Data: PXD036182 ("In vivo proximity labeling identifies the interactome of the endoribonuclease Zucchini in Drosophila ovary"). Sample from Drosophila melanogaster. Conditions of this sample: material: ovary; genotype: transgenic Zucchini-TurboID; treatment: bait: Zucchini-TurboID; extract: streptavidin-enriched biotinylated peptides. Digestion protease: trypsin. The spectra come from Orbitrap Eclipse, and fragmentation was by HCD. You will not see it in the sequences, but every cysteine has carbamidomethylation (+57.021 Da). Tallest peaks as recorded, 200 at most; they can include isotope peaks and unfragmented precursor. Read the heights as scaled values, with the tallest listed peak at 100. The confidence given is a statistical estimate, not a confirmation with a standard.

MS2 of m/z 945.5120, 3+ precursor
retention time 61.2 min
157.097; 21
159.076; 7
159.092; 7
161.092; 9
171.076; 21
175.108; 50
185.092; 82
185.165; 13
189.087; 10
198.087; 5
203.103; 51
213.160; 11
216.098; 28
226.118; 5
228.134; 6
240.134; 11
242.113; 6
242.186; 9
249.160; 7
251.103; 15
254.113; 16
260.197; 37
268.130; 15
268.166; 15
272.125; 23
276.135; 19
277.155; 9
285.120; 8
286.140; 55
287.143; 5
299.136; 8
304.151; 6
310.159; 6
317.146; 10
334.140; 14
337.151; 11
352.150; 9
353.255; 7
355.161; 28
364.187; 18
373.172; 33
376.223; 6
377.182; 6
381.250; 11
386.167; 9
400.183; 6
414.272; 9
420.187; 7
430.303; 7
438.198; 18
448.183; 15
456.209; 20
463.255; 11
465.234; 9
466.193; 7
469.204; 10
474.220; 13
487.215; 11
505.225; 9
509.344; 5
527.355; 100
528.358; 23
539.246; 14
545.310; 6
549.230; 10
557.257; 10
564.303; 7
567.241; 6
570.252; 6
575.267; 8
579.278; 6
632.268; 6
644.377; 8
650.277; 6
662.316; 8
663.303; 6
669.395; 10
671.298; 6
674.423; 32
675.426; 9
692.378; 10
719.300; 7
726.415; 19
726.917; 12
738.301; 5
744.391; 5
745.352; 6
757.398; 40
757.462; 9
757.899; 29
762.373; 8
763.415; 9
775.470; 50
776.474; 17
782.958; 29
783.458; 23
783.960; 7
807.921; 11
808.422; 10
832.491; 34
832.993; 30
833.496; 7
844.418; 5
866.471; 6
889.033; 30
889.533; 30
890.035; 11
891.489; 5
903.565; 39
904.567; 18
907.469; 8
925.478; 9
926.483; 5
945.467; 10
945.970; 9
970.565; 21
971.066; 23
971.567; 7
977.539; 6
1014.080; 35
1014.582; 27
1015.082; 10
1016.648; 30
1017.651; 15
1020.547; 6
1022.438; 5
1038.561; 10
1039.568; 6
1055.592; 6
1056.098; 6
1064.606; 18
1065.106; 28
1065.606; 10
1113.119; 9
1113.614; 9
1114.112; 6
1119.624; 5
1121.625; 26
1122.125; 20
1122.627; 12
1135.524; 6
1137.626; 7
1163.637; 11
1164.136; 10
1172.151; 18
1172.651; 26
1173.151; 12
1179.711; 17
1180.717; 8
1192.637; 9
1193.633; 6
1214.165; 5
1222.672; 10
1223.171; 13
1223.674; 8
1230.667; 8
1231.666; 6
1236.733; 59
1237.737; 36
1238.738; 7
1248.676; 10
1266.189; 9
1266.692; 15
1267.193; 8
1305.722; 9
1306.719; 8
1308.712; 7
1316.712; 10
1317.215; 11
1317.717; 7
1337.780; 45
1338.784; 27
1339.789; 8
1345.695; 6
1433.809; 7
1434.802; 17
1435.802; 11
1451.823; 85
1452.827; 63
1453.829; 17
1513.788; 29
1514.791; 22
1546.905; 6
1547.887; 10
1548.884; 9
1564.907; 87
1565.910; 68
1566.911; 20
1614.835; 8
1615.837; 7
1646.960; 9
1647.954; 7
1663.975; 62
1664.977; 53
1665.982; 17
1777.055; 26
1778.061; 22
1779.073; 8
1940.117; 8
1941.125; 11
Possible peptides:
* TTTSTTNTSYIVLNTGYLKTFPGILK, near certain, 99%
Modifications: none
Elemental formula: C129H208N30O41
Monoisotopic mass: 2833.5113 Da
Cleavages seen: 22 of 25
Protein: LD04844p (Dmel\CG1572, Q9VYX8)
Location: 10-35
Protein's organism: Drosophila melanogaster
Stretches of unproven order: G23-I24, L25-K26
Peak annotations: 527.355 = y5, 1564.907 = y14, 1451.823 = y13, 185.092 = b2-H2O, 1565.910 = y14 13C, 1452.827 = y13 13C, 1663.975 = y15, 1236.733 = y11, 286.140 = b3-H2O, 1664.977 = y15 13C, 203.103 = b2, 175.108 = a2, 775.470 = y7, 1337.780 = y12, 903.565 = y8, 260.197 = y2, 1237.737 = y11 13C, 1014.080 = y18^2+, 832.491 = y15^2+, 373.172 = b4-H2O, 674.423 = y6, 1016.648 = y9, 889.033 = y16^2+, 889.533 = y16^2+ 13C, 832.993 = y15^2+ 13C, 782.958 = y14^2+, 216.098 = internal TN, 1065.106 = y19^2+ 13C, 1338.784 = y12 13C, 1014.582 = y18^2+ 13C, 1777.055 = y16, 1172.651 = y21^2+ 13C, 1121.625 = y20^2+, 528.358 = y5 13C, 783.458 = y14^2+ 13C, 971.066 = y17^2+ 13C, 1778.061 = y16 13C, 171.076 = internal TS-H2O, 970.565 = y17^2+, 1122.125 = y20^2+ 13C, 1566.911 = y14 13C2, 726.415 = y13^2+, 904.567 = y8 13C, 364.187 = internal SYI, 1172.151 = y21^2+, 1064.606 = y19^2+, 776.474 = y7 13C, 1453.829 = y13 13C2, 1179.711 = y10, 1665.982 = y15 13C2, 1434.802 = y13-NH3, 251.103 = internal SY, 1266.692 = y23^2+ 13C, 268.166 = internal PGI, 1017.651 = y9 13C, 334.140 = internal TSY-H2O, 474.220 = b5-H2O, 185.165 = internal IV-CO, 1223.171 = y22^2+ 13C, 726.917 = y13^2+ 13C, 1173.151 = y21^2+ 13C2, 1122.627 = y20^2+ 13C2, 1435.802 = y13-NH3 13C, 213.160 = internal IV, 890.035 = y16^2+ 13C2, 1317.215 = y24^2+ 13C, 1163.637 = y21-NH3^2+, 463.255 = internal SYIV, 381.250 = internal PGIL, 1941.125 = y17 13C, 1316.712 = y24^2+, 317.146 = internal TTN, 1547.887 = y14-NH3, 1222.672 = y22^2+, 1164.136 = y21-NH3^2+ 13C, 1015.082 = y18^2+ 13C2, 1065.606 = y19^2+ 13C2, 189.087 = internal TS, 669.395 = y12^2+, 465.234 = internal TSYI, 1113.119 = y20-NH3^2+, 1113.614 = y20-NH3^2+ 13C, 277.155 = internal YI, 242.186 = y2-H2O, 1548.884 = y14-NH3 13C, 1646.960 = y15-NH3, 161.092 = internal TS-CO, 1266.189 = y23^2+, 675.426 = y6 13C, 352.150 = internal TSY, 757.462 = y7-H2O, 1180.717 = y10 13C, 1267.193 = y23^2+ 13C2, 299.136 = internal TTN-H2O, 1779.073 = y16 13C2, 1223.674 = y22^2+ 13C2, 1339.789 = y12 13C2, 1940.117 = y17, 575.267 = b6-H2O, 1317.717 = y24^2+ 13C2, 971.567 = y17^2+ 13C2, 1433.809 = y13-H2O, 1647.954 = y15-NH3 13C, 466.193 = internal NTSY, 783.960 = y14^2+ 13C2, 249.160 = internal YI-CO, 833.496 = y15^2+ 13C2, 430.303 = y4, 1238.738 = y11 13C2, 159.076 = internal TG, 1056.098 = y19-H2O^2+ 13C, 304.151 = b3, 228.134 = internal LN, 1114.112 = y20-NH3^2+ 13C2, 1546.905 = y14-H2O, 1055.592 = y19-H2O^2+, 376.223 = internal YIV, 287.143 = b3-H2O 13C, 198.087 = internal TN-H2O, 1214.165 = y22-NH3^2+